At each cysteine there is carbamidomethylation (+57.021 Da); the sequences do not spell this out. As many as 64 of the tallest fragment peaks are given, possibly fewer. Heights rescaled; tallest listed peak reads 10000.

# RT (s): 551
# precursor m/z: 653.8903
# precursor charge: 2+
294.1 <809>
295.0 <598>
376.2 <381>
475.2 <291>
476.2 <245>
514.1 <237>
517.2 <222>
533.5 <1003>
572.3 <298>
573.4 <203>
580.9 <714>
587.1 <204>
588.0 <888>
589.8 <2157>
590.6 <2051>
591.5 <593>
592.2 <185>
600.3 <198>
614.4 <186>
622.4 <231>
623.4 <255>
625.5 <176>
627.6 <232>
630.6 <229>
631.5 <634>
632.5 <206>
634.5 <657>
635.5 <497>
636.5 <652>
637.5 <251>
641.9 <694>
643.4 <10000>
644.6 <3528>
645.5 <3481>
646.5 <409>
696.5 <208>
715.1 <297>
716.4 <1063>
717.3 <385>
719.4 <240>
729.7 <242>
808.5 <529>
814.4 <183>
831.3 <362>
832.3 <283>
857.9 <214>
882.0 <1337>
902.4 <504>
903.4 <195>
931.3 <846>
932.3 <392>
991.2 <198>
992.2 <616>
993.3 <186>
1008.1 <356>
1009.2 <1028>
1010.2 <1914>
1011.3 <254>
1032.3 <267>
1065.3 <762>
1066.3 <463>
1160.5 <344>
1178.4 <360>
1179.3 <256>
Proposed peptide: KLYADKLVTQK
Match probability: 0.99
Error: +0.3 ppm; Intensity explained: 22%; Bond coverage: 8 of 10
Explained peaks: {"y3": 376.2, "y4": 475.2, "y9(2+)": 533.5, "y5": 588.0, "y10(2+)": 589.8, "y6": 716.4, "y6 iso1": 717.3, "b6": 719.4, "y7": 831.3, "y8": 902.4, "b8": 931.3, "b8 iso1": 932.3, "y9": 1065.3, "y9 iso1": 1066.3, "y10": 1178.4, "y10 iso1": 1179.3}

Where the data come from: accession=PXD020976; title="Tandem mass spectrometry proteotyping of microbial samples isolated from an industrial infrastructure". Cell pellets lysed in LDS buffer with bead-beating, short SDS-PAGE migration, in-gel trypsin digestion, nanoLC C18 gradient, LTQ-Orbitrap XL MS/MS. Digestion protease: trypsin. Fragment m/z values are accurate only to about 0.5.